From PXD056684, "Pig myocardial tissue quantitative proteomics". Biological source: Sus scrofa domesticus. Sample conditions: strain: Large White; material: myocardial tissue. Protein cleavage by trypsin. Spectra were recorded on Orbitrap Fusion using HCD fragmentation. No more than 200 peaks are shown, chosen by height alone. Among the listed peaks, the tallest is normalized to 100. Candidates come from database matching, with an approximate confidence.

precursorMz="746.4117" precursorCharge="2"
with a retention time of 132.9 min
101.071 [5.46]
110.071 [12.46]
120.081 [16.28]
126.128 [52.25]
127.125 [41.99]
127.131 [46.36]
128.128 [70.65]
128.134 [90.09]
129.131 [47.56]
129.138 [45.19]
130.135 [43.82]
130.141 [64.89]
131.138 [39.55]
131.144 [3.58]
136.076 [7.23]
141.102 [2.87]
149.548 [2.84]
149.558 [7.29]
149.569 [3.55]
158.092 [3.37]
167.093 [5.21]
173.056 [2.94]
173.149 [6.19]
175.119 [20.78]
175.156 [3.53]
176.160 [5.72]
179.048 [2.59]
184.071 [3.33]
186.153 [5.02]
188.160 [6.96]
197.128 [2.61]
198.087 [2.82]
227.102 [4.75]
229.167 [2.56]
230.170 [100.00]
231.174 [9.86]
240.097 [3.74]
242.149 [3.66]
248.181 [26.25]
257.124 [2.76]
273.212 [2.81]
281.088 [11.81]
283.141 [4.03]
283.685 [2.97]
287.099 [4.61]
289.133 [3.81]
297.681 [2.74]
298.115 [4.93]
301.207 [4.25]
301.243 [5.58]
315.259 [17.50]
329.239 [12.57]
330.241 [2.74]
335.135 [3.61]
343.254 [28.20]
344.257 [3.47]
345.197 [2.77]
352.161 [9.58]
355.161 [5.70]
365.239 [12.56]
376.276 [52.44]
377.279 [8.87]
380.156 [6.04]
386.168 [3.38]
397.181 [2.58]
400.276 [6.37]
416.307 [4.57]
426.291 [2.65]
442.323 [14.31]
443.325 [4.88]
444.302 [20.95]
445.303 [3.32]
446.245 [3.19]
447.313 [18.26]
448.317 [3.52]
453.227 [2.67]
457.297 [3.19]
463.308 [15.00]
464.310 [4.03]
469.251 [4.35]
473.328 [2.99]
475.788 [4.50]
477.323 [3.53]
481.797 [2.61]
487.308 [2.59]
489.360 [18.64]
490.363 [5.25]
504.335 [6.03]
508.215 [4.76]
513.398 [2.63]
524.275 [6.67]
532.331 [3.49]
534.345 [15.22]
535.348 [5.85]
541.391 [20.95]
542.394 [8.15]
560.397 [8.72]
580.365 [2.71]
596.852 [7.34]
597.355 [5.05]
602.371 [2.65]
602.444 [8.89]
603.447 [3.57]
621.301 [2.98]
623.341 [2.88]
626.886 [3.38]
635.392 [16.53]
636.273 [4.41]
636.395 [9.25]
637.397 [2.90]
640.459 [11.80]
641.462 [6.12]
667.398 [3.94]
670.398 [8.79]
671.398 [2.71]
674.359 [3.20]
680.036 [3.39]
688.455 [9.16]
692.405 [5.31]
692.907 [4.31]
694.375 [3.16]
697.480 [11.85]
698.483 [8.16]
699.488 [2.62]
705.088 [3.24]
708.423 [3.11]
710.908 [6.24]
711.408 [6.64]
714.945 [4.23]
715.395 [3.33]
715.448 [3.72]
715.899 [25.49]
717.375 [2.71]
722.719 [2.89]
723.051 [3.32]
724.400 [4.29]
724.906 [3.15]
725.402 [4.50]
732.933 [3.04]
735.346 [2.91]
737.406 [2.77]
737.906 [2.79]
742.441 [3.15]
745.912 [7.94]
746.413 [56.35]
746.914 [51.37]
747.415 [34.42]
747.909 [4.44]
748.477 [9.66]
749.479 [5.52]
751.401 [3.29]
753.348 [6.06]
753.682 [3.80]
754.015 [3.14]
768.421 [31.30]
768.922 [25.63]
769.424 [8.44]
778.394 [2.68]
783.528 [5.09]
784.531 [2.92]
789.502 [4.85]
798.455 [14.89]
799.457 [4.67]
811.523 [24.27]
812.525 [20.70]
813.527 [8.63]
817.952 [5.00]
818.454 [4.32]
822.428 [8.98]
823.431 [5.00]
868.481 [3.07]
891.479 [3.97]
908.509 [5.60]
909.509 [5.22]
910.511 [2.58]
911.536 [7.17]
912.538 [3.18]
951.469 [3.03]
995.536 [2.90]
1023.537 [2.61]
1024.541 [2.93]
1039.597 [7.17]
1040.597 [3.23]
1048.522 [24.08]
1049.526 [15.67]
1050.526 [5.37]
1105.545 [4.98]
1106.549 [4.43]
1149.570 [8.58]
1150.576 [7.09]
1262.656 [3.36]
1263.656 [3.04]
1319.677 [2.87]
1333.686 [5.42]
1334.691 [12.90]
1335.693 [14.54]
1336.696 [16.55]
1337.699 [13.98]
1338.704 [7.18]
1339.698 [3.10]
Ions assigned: y1 = 175.119; y3 = 453.227; y5 = 694.375; y6 = 822.428; y7 = 951.469; y8 = 1048.522; y9 = 1149.570; b1 = 343.254; b2 = 444.302; b4 = 670.398; b5 = 798.455; b6 = 911.536; b7 = 1039.597; y1-NH3 = 158.092; y2-NH3 = 289.133; b2-H2O = 426.291; a1 = 315.259; a2 = 416.307; precursor-H2O(2+) = 737.406; precursor-NH3(2+) = 737.906; precursor(2+) = 746.413; immonium Q = 101.071; immonium F = 120.081; intact tag = 230.170; tag reporter = 126.128; tag reporter = 127.125; tag reporter = 127.131; tag reporter = 128.128; tag reporter = 128.134; tag reporter = 129.131; tag reporter = 129.138; tag reporter = 130.135; tag reporter = 130.141; tag reporter = 131.138; tag reporter = 131.144; intact tag isotope = 231.174; b1 isotope = 344.257; b2 isotope = 445.303; b4 isotope = 671.398; precursor(2+) isotope = 746.914; precursor(2+) 2nd isotope = 747.415; b5 isotope = 799.457; y6 isotope = 823.431; b6 isotope = 912.538; b7 isotope = 1040.597; y8 isotope = 1049.526; y8 2nd isotope = 1050.526; y9 isotope = 1150.576
Putative IDs:
#1 [TMT6plex]-LTPEQLQFMR [confident]
Modifications: a TMT 6/10/11-plex tag on the N-terminus | Elemental formula: C64[13C]4H111N16[15N]O18S | Monoisotopic mass: 1490.8118 Da | Precursor mass error: -2.0 ppm | Bonds covered: 8 of 9 | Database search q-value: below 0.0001 | Precursor neutral mass: 1490.809 Da